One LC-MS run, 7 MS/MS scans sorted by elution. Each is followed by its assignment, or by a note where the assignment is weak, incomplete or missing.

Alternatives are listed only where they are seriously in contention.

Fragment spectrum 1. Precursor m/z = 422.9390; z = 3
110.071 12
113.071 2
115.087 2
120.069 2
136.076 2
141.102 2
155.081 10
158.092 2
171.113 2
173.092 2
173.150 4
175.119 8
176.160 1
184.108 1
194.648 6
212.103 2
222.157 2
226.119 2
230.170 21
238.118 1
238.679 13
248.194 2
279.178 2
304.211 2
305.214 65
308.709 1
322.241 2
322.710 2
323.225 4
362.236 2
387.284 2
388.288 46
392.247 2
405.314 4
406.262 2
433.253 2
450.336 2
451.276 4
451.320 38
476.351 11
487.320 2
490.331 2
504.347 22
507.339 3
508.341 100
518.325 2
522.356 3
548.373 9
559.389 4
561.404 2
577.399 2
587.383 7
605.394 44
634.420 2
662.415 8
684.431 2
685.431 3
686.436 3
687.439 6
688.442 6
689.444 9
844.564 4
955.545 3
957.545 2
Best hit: (tmtpro)-KATGPGK(tmtpro), 45% or K(tmtpro)ATGPGK(tmtpro), 30%
Fragment matches for the leading candidate:
110.071 12 <none>
113.071 2 <none>
115.087 2 <none>
120.069 2 <none>
136.076 2 <none>
141.102 2 <none>
155.081 10 <internal GP>
158.092 2 <none>
171.113 2 <none>
173.092 2 <internal AT>
173.150 4 <none>
175.119 8 <none>
176.160 1 <none>
184.108 1 <none>
194.648 6 <none>
212.103 2 <internal GPG>
222.157 2 <none>
226.119 2 <none>
230.170 21 <none>
238.118 1 <none>
238.679 13 <none>
248.194 2 <none>
279.178 2 <none>
304.211 2 <none>
305.214 65 <tag ion>
308.709 1 <none>
322.241 2 <none>
322.710 2 <b4-H2O(2+)>
323.225 4 <none>
362.236 2 <none>
387.284 2 <none>
388.288 46 <none>
392.247 2 <none>
405.314 4 <a1>
406.262 2 <none>
433.253 2 <none>
450.336 2 <none>
451.276 4 <none>
451.320 38 <y1>
476.351 11 <a2>
487.320 2 <b2-NH3>
490.331 2 <y2-H2O>
504.347 22 <b2>
507.339 3 <none>
508.341 100 <y2>
518.325 2 <none>
522.356 3 <none>
548.373 9 <none>
559.389 4 <none>
561.404 2 <none>
577.399 2 <a3>
587.383 7 <b3-H2O>
605.394 44 <b3>
634.420 2 <a4>
662.415 8 <b4>
684.431 2 <none>
685.431 3 <none>
686.436 3 <none>
687.439 6 <none>
688.442 6 <none>
689.444 9 <none>
844.564 4 <none>
955.545 3 <none>
957.545 2 <none>

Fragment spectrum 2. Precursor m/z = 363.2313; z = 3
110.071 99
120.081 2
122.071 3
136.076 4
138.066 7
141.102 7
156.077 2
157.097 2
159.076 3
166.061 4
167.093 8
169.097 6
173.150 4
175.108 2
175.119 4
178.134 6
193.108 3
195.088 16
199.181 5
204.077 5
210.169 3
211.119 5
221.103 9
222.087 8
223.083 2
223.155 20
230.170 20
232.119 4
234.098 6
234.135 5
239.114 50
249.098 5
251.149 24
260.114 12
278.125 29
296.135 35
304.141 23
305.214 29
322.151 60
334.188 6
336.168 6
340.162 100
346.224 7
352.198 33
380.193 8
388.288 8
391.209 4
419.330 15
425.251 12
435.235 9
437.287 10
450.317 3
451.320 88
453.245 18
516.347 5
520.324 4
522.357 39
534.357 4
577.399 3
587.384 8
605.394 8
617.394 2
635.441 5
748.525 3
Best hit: TTHLIAK(tmtpro), 70% or THTLIAK(tmtpro), 20%
Fragment matches for the leading candidate:
110.071 99 <H immonium>
120.081 2 <none>
122.071 3 <none>
136.076 4 <none>
138.066 7 <none>
141.102 7 <none>
156.077 2 <none>
157.097 2 <none>
159.076 3 <none>
166.061 4 <none>
167.093 8 <none>
169.097 6 <none>
173.150 4 <none>
175.108 2 <a2>
175.119 4 <none>
178.134 6 <none>
193.108 3 <none>
195.088 16 <none>
199.181 5 <none>
204.077 5 <none>
210.169 3 <none>
211.119 5 <internal TH-CO>
221.103 9 <internal TH-H2O>
222.087 8 <none>
223.083 2 <none>
223.155 20 <internal HL-CO>
230.170 20 <none>
232.119 4 <none>
234.098 6 <none>
234.135 5 <none>
239.114 50 <internal TH>
249.098 5 <none>
251.149 24 <internal HL>
260.114 12 <none>
278.125 29 <none>
296.135 35 <none>
304.141 23 <none>
305.214 29 <tag ion>
322.151 60 <b3-H2O>
334.188 6 <internal THL-H2O>
336.168 6 <none>
340.162 100 <b3>
346.224 7 <none>
352.198 33 <internal THL>
380.193 8 <none>
388.288 8 <none>
391.209 4 <none>
419.330 15 <none>
425.251 12 <a4>
435.235 9 <b4-H2O>
437.287 10 <none>
450.317 3 <none>
451.320 88 <y1>
453.245 18 <b4>
516.347 5 <none>
520.324 4 <none>
522.357 39 <y2>
534.357 4 <none>
577.399 3 <none>
587.384 8 <none>
605.394 8 <none>
617.394 2 <none>
635.441 5 <y3>
748.525 3 <y4>

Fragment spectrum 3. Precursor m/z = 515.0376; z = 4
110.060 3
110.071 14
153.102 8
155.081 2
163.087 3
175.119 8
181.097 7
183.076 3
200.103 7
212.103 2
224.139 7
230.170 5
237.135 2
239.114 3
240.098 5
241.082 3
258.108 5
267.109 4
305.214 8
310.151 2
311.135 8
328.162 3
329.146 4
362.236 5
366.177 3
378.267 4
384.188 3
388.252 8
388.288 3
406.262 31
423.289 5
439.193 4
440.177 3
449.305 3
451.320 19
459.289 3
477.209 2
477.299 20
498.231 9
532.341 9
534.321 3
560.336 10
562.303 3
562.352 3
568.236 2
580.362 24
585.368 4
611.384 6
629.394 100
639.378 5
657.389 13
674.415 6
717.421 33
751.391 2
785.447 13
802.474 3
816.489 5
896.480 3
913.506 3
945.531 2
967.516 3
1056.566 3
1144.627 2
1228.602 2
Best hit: (tmtpro)-TAT(-h2o)PQQAQEVHEK(tmtpro), 90%
Fragment matches:
110.060 3 <none>
110.071 14 <H immonium>
153.102 8 <internal T(-h2o)P-CO>
155.081 2 <internal AT(-h2o)>
163.087 3 <internal T(-h2o)P-H2O>
175.119 8 <none>
181.097 7 <internal T(-h2o)P>
183.076 3 <none>
200.103 7 <internal QA>
212.103 2 <none>
224.139 7 <none>
230.170 5 <none>
237.135 2 <internal VH>
239.114 3 <internal HE-CO>
240.098 5 <internal QE-H2O>
241.082 3 <none>
258.108 5 <internal QE>
267.109 4 <internal HE>
305.214 8 <tag ion>
310.151 2 <none>
311.135 8 <internal AQE-H2O>
328.162 3 <internal QQA>
329.146 4 <internal AQE>
362.236 5 <none>
366.177 3 <internal EVH>
378.267 4 <a1>
384.188 3 <none>
388.252 8 <none>
388.288 3 <none>
406.262 31 <b1>
423.289 5 <none>
439.193 4 <none>
440.177 3 <none>
449.305 3 <a2>
451.320 19 <y1>
459.289 3 <b2-H2O>
477.209 2 <none>
477.299 20 <b2>
498.231 9 <none>
532.341 9 <a3>
534.321 3 <none>
560.336 10 <b3>
562.303 3 <none>
562.352 3 <y2-H2O>
568.236 2 <none>
580.362 24 <y2>
585.368 4 <none>
611.384 6 <none>
629.394 100 <a4>
639.378 5 <b4-H2O>
657.389 13 <b4>
674.415 6 <none>
717.421 33 <y3>
751.391 2 <none>
785.447 13 <b5>
802.474 3 <none>
816.489 5 <y4>
896.480 3 <b6-NH3>
913.506 3 <b6>
945.531 2 <y5>
967.516 3 <b7-NH3>
1056.566 3 <y6-NH3>
1144.627 2 <y7>
1228.602 2 <none>

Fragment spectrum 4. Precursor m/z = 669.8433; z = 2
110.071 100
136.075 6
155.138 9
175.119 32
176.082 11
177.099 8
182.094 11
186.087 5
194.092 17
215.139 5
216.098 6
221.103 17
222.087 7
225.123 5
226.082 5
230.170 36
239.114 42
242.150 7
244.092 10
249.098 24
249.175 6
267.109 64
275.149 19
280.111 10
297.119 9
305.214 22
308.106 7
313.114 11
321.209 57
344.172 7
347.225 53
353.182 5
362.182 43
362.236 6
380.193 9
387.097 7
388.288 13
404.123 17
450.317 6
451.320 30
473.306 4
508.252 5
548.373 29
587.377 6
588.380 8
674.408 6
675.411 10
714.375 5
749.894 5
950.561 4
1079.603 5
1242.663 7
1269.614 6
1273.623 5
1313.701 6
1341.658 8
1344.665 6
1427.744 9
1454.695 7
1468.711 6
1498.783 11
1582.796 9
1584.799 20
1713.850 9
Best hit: NEC(cam)FLSHK(tmtpro), 45%
Fragment matches:
110.071 100 <H immonium>
136.075 6 <none>
155.138 9 <none>
175.119 32 <none>
176.082 11 <none>
177.099 8 <none>
182.094 11 <none>
186.087 5 <none>
194.092 17 <none>
215.139 5 <none>
216.098 6 <a2>
221.103 17 <none>
222.087 7 <none>
225.123 5 <none>
226.082 5 <b2-H2O>
230.170 36 <none>
239.114 42 <none>
242.150 7 <none>
244.092 10 <b2>
249.098 24 <none>
249.175 6 <none>
267.109 64 <none>
275.149 19 <none>
280.111 10 <none>
297.119 9 <none>
305.214 22 <tag ion>
308.106 7 <none>
313.114 11 <none>
321.209 57 <none>
344.172 7 <none>
347.225 53 <none>
353.182 5 <none>
362.182 43 <none>
362.236 6 <none>
380.193 9 <none>
387.097 7 <b3-NH3>
388.288 13 <none>
404.123 17 <b3>
450.317 6 <none>
451.320 30 <y1>
473.306 4 <none>
508.252 5 <none>
548.373 29 <none>
587.377 6 <none>
588.380 8 <y2>
674.408 6 <none>
675.411 10 <y3>
714.375 5 <none>
749.894 5 <none>
950.561 4 <none>
1079.603 5 <none>
1242.663 7 <none>
1269.614 6 <none>
1273.623 5 <none>
1313.701 6 <none>
1341.658 8 <none>
1344.665 6 <none>
1427.744 9 <none>
1454.695 7 <none>
1468.711 6 <none>
1498.783 11 <none>
1582.796 9 <none>
1584.799 20 <none>
1713.850 9 <none>

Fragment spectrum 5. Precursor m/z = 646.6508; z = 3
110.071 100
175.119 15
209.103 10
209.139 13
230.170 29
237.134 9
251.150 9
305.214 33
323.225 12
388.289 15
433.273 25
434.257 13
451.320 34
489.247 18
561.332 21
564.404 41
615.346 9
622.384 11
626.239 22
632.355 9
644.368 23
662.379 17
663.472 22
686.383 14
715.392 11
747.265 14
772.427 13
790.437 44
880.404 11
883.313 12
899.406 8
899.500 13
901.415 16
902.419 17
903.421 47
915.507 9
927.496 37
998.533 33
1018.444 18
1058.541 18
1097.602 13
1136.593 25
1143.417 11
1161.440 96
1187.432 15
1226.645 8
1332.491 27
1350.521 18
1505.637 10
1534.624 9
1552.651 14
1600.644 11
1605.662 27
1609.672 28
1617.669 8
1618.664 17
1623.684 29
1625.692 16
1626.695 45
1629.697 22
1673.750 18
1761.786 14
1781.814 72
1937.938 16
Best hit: (tmtpro)-EAMEDGEIDGNK(tmtpro) with a sodium ion in place of a proton (+21.982 Da); the site is not settled, 35%
Fragment matches:
110.071 100 <none>
175.119 15 <none>
209.103 10 <none>
209.139 13 <none>
230.170 29 <none>
237.134 9 <none>
251.150 9 <none>
305.214 33 <tag ion>
323.225 12 <none>
388.289 15 <none>
433.273 25 <none>
434.257 13 <b1>
451.320 34 <y1>
489.247 18 <none>
561.332 21 <none>
564.404 41 <none>
615.346 9 <none>
622.384 11 <y3>
626.239 22 <none>
632.355 9 <none>
644.368 23 <none>
662.379 17 <none>
663.472 22 <none>
686.383 14 <none>
715.392 11 <none>
747.265 14 <none>
772.427 13 <none>
790.437 44 <none>
880.404 11 <b5>
883.313 12 <none>
899.406 8 <none>
899.500 13 <none>
901.415 16 <none>
902.419 17 <none>
903.421 47 <none>
915.507 9 <none>
927.496 37 <none>
998.533 33 <none>
1018.444 18 <none>
1058.541 18 <y7>
1097.602 13 <none>
1136.593 25 <none>
1143.417 11 <none>
1161.440 96 <none>
1187.432 15 <none>
1226.645 8 <none>
1332.491 27 <none>
1350.521 18 <none>
1505.637 10 <none>
1534.624 9 <none>
1552.651 14 <none>
1600.644 11 <none>
1605.662 27 <none>
1609.672 28 <none>
1617.669 8 <none>
1618.664 17 <none>
1623.684 29 <none>
1625.692 16 <none>
1626.695 45 <none>
1629.697 22 <none>
1673.750 18 <none>
1761.786 14 <none>
1781.814 72 <none>
1937.938 16 <prec>

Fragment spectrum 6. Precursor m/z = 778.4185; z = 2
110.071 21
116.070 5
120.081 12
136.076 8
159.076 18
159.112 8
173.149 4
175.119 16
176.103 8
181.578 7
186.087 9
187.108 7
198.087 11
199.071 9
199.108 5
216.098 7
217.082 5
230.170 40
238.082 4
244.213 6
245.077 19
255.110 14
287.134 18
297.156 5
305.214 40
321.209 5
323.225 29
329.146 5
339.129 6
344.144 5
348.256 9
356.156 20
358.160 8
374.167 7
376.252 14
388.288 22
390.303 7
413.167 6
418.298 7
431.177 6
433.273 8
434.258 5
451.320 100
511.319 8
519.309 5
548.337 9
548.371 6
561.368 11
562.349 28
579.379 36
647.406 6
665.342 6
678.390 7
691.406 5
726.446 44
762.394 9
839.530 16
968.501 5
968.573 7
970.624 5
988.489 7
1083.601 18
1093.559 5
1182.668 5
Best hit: TGQSVDELFQK(tmtpro), 99%
Fragment matches:
110.071 21 <none>
116.070 5 <none>
120.081 12 <F immonium>
136.076 8 <none>
159.076 18 <b2>
159.112 8 <none>
173.149 4 <none>
175.119 16 <none>
176.103 8 <none>
181.578 7 <none>
186.087 9 <none>
187.108 7 <none>
198.087 11 <none>
199.071 9 <none>
199.108 5 <none>
216.098 7 <none>
217.082 5 <none>
230.170 40 <none>
238.082 4 <none>
244.213 6 <none>
245.077 19 <none>
255.110 14 <none>
287.134 18 <b3>
297.156 5 <none>
305.214 40 <tag ion>
321.209 5 <none>
323.225 29 <none>
329.146 5 <none>
339.129 6 <none>
344.144 5 <internal VDE>
348.256 9 <none>
356.156 20 <b4-H2O>
358.160 8 <internal DEL>
374.167 7 <b4>
376.252 14 <none>
388.288 22 <none>
390.303 7 <none>
413.167 6 <none>
418.298 7 <none>
431.177 6 <internal SVDE>
433.273 8 <none>
434.258 5 <none>
451.320 100 <y1>
511.319 8 <none>
519.309 5 <none>
548.337 9 <none>
548.371 6 <none>
561.368 11 <y2-H2O>
562.349 28 <y2-NH3>
579.379 36 <y2>
647.406 6 <none>
665.342 6 <none>
678.390 7 <none>
691.406 5 <none>
726.446 44 <y3>
762.394 9 <none>
839.530 16 <y4>
968.501 5 <none>
968.573 7 <y5>
970.624 5 <none>
988.489 7 <none>
1083.601 18 <y6>
1093.559 5 <none>
1182.668 5 <y7>

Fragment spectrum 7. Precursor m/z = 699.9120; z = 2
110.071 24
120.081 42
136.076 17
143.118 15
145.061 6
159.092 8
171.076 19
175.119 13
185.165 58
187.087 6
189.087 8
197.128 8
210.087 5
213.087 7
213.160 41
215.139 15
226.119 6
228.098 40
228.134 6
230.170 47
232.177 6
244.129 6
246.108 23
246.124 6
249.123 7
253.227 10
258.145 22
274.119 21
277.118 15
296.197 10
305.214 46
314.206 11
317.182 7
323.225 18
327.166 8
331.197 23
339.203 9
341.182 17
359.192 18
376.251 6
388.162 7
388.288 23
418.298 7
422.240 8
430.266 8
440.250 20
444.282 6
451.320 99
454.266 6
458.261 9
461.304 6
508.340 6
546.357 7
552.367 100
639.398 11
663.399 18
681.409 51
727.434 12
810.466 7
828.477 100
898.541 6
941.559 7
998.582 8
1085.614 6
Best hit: VLTSGIFETK(tmtpro), 99%
Fragment matches:
110.071 24 <none>
120.081 42 <F immonium>
136.076 17 <none>
143.118 15 <none>
145.061 6 <internal SG>
159.092 8 <none>
171.076 19 <internal TS-H2O>
175.119 13 <none>
185.165 58 <a2>
187.087 6 <none>
189.087 8 <internal TS>
197.128 8 <internal LT-H2O>
210.087 5 <none>
213.087 7 <none>
213.160 41 <b2>
215.139 15 <internal LT>
226.119 6 <none>
228.098 40 <internal TSG-H2O>
228.134 6 <none>
230.170 47 <none>
232.177 6 <none>
244.129 6 <none>
246.108 23 <internal TSG>
246.124 6 <none>
249.123 7 <internal FE-CO>
253.227 10 <none>
258.145 22 <internal SGI>
274.119 21 <none>
277.118 15 <internal FE>
296.197 10 <b3-H2O>
305.214 46 <tag ion>
314.206 11 <b3>
317.182 7 <none>
323.225 18 <none>
327.166 8 <none>
331.197 23 <none>
339.203 9 <none>
341.182 17 <none>
359.192 18 <internal LTSG>
376.251 6 <none>
388.162 7 <none>
388.288 23 <none>
418.298 7 <none>
422.240 8 <none>
430.266 8 <a5>
440.250 20 <b5-H2O>
444.282 6 <none>
451.320 99 <y1>
454.266 6 <none>
458.261 9 <b5>
461.304 6 <none>
508.340 6 <none>
546.357 7 <none>
552.367 100 <y2>
639.398 11 <none>
663.399 18 <y3-H2O>
681.409 51 <y3>
727.434 12 <none>
810.466 7 <y4-H2O>
828.477 100 <y4>
898.541 6 <none>
941.559 7 <y5>
998.582 8 <y6>
1085.614 6 <y7>

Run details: The analysed material came from Mus musculus. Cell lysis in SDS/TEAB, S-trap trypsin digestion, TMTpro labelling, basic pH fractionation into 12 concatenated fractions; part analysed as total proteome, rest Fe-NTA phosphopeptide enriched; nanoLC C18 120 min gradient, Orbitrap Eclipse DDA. Sample details: material: chondrocytes; extract: total protein (unenriched); fraction: 08. The digesting enzyme was trypsin.